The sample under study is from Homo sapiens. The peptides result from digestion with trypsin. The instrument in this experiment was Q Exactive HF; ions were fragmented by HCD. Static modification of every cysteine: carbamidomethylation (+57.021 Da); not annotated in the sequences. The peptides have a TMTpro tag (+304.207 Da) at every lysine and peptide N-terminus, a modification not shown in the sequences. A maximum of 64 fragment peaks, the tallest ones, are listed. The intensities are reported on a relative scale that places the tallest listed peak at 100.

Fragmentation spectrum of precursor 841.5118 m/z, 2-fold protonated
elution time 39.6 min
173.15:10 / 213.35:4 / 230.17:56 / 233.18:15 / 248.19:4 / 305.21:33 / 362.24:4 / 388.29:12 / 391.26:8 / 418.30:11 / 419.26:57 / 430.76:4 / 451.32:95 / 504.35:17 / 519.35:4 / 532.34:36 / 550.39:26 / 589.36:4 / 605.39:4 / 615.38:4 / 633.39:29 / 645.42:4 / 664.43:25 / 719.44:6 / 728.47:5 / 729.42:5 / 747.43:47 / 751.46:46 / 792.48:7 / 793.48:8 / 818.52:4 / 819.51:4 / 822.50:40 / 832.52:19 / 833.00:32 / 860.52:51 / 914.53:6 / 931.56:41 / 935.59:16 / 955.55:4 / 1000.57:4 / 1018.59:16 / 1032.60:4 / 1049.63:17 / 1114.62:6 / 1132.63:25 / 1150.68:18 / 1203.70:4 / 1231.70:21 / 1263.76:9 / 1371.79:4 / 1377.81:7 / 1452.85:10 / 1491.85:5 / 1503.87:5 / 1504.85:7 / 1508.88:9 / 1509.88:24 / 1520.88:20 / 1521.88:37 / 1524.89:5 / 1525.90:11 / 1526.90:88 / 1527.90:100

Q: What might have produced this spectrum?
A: {"NLTNLASNVK": 0.99}

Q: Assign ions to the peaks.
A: intact tag at 305.21 | a1 at 391.26 | b1 at 419.26 | y1 at 451.32 | a2 at 504.35 | b2 at 532.34 | y2 at 550.39 | a3 at 605.39 | b3-H2O at 615.38 | b3 at 633.39 | y3 at 664.43 | a4 at 719.44 | b4-H2O at 729.42 | b4 at 747.43 | y4 at 751.46 | y5 at 822.50 | a5 at 832.52 | parent-NH3++ at 833.00 | b5 at 860.52 | b6-NH3 at 914.53 | b6 at 931.56 | y6 at 935.59 | b7-H2O at 1000.57 | b7 at 1018.59 | y7-NH3 at 1032.60 | y7 at 1049.63 | b8-H2O at 1114.62 | b8 at 1132.63 | y8 at 1150.68 | a9 at 1203.70 | b9 at 1231.70 | y9 at 1263.76

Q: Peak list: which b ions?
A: b1, b2, b3, b4, b5, b6, b7, b8 and b9.

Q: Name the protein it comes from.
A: Zinc finger and BTB domain-containing protein 10 (ZBTB10, Q96DT7), residues 506 to 515.